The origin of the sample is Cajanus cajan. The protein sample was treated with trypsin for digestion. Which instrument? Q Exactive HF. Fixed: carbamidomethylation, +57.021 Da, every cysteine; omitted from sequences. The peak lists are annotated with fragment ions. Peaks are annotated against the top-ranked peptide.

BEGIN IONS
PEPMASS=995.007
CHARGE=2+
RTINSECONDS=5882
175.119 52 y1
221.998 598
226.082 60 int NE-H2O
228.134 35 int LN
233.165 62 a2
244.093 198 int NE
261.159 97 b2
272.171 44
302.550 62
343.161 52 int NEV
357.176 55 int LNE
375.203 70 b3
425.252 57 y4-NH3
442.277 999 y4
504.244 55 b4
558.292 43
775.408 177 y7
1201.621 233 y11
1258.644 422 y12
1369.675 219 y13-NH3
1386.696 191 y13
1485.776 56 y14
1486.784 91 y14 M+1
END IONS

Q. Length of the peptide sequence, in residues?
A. The peptide is 18 residues long.

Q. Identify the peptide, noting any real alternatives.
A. FLNEVQGPESIAFDPLGR [very high, 99%]